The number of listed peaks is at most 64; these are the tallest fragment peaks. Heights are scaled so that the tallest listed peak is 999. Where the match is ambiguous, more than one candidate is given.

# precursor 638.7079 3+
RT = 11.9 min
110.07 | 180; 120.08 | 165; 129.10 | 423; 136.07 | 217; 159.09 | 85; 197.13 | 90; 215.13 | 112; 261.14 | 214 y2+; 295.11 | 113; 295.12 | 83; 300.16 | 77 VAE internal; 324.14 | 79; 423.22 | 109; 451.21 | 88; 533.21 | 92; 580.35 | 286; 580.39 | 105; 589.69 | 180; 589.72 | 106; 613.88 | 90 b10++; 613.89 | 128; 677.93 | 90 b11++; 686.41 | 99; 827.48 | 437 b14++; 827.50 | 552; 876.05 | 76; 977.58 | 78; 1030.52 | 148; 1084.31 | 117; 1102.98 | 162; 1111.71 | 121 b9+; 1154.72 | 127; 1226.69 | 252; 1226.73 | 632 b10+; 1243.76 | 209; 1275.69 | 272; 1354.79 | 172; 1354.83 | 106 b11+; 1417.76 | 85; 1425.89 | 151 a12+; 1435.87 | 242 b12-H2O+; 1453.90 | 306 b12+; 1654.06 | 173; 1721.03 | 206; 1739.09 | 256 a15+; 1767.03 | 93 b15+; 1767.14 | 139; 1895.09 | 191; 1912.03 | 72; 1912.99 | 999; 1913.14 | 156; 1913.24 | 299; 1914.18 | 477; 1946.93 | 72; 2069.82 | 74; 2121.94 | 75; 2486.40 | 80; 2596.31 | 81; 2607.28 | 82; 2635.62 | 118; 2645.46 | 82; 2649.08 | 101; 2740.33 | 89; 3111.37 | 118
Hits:
- LKRTIRTLEDKVAEIE (strong)
Formula: C83H148N24O27
Monoisotopic mass: 1913.0946 Da
Precursor mass error: +3.8 ppm
From protein: TNF receptor-associated factor 6 (TRAF6, Q9Y4K3)
Residues: 330-345
Species: Homo sapiens
Order not fixed by the main ion series: L1-E9, A13-E14

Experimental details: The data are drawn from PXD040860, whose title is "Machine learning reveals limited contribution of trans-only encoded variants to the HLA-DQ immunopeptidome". Source organism: Homo sapiens. Sample details: run type: fraction series; strain: IHW09060; material: HLA-homozygous B lymphoblastoid cells; medium: RPMI with 15% fetal bovine serum and sodium pyruvate; extract: HLA-DQ-bound peptides (SPVL3 antibody affinity eluate); fraction: RP-HPLC fraction 21. Keep in mind that nobody digested this sample with a protease before measuring it. Mass spectrometer used: TripleTOF 5600.